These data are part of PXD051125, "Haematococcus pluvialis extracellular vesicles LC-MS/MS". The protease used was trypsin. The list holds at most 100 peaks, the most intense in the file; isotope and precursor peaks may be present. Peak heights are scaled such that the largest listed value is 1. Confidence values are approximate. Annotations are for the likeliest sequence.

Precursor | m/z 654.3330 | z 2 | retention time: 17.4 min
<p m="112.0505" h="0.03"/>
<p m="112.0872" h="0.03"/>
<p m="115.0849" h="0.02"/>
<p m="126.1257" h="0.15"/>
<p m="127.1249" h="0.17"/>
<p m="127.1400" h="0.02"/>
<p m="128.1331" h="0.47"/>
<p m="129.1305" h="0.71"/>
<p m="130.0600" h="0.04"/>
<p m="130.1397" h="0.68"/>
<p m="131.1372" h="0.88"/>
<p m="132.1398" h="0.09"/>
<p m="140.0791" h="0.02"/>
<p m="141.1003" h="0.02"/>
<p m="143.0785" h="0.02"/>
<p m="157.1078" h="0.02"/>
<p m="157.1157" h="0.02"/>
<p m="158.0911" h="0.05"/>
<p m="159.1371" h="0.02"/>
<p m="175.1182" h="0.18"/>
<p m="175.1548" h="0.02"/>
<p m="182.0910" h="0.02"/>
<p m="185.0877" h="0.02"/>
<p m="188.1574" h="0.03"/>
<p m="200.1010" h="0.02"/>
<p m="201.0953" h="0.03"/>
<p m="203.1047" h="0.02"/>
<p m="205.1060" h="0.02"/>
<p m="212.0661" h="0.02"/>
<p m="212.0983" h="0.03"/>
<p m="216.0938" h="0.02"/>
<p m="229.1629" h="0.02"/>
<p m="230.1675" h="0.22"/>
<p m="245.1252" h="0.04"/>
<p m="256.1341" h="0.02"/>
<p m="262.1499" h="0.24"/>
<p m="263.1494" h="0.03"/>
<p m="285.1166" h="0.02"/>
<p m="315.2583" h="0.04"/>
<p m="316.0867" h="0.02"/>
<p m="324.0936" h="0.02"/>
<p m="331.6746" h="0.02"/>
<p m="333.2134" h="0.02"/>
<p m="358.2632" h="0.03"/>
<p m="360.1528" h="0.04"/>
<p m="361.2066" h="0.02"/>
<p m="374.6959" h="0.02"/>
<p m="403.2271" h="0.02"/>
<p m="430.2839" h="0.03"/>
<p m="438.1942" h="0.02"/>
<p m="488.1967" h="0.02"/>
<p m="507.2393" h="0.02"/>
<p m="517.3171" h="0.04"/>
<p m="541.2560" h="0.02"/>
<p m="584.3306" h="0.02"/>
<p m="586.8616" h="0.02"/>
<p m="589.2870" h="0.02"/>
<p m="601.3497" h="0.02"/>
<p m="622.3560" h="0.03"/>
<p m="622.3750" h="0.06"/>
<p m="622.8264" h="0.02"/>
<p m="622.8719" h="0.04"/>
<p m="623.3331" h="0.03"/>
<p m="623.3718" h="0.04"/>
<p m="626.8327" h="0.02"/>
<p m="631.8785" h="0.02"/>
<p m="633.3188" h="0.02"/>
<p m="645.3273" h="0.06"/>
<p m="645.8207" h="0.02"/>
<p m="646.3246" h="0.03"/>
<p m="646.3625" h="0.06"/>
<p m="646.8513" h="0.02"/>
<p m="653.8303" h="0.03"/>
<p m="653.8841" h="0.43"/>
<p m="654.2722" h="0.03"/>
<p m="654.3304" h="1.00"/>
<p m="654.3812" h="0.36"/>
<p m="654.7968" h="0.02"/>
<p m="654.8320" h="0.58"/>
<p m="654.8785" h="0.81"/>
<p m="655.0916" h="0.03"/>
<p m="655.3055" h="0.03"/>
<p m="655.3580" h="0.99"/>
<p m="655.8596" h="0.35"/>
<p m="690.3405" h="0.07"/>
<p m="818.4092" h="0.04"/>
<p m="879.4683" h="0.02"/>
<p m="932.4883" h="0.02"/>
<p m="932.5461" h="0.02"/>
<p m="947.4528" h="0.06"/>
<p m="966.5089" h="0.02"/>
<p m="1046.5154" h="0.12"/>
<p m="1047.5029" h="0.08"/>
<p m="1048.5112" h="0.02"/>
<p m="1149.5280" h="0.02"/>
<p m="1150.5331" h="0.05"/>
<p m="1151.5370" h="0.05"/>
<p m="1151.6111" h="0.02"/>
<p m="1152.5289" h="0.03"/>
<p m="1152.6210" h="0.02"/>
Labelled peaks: 175.1182: y1, 262.1499: y2, 947.4528: y8, 361.2066: b1, 589.2870: b3, 690.3405: b4, 818.4092: b5, 1046.5154: b7, 157.1078: y1-H2O, 158.0911: y1-NH3, 245.1252: y2-NH3, 360.1528: y3-NH3, 333.2134: a1, 645.3273: precursor-H2O(2+), 645.8207: precursor-NH3(2+), 654.3304: precursor(2+), 112.0872: imm R-NH3, 230.1675: cleaved tag, 126.1257: reporter ion, 127.1249: reporter ion, 127.1400: reporter ion, 128.1331: reporter ion, 129.1305: reporter ion, 130.1397: reporter ion, 131.1372: reporter ion, 132.1398: reporter ion isotope, 646.3246: precursor-NH3(2+) isotope, 654.8320: precursor(2+) isotope
Best hit: [TMT6plex]-MNNTQIDSR - 99%
Modified residues: a TMT 6/10/11-plex tag on the N-terminus
Mass error: +0.9 ppm
Backbone bonds with an ion: 6 of 8
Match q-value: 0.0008
Measured neutral mass: 1306.651 Da